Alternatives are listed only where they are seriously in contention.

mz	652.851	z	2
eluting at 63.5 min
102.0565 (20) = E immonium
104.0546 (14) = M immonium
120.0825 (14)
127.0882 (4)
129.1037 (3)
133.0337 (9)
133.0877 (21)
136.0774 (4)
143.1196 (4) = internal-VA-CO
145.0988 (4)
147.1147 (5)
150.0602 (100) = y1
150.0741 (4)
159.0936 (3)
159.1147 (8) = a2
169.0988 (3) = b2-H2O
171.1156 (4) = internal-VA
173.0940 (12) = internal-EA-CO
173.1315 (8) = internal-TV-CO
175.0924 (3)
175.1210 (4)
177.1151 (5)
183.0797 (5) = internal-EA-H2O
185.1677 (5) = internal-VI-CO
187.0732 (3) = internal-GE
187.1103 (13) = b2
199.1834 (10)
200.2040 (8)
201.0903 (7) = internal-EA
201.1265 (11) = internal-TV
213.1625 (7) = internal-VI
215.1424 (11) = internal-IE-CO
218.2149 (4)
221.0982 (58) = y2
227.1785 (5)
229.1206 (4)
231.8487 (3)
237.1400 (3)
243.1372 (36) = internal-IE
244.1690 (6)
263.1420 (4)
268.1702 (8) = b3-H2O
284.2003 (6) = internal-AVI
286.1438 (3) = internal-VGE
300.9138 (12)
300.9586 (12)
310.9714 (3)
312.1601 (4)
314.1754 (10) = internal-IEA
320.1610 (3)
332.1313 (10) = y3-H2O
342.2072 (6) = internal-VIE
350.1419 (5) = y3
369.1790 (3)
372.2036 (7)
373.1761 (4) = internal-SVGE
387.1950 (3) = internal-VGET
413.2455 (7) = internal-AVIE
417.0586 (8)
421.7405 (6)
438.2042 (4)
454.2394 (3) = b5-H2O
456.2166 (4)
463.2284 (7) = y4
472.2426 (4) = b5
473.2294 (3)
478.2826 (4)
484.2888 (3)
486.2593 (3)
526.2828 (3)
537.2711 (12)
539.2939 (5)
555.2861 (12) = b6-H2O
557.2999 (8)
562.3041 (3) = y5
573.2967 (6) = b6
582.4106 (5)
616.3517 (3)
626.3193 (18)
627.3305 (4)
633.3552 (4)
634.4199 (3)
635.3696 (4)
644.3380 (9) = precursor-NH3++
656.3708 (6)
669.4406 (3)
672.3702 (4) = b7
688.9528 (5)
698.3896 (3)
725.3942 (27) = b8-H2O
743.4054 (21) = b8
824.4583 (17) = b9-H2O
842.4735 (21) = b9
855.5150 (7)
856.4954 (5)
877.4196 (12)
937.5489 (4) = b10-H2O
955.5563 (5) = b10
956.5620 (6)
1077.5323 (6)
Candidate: VSVGETVAVIEAM [99%]
Mods: none
Calculated mass: 1303.6694 Da
Cleavages seen: 9 of 12
Precursor neutral mass: 1303.687 Da
Stretches of unproven order: V1-S2, V3-E5

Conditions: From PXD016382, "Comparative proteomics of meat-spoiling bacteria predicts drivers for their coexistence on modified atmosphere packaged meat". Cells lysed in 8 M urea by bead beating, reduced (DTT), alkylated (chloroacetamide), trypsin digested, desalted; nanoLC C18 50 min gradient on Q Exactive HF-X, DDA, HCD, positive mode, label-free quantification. Sample details: material: bacterial cells; medium: meat simulation medium; time: exponential growth phase. The proteins underwent trypsin digestion. The fragmentation method was HCD, and the measurements were made on Q Exactive HF-X.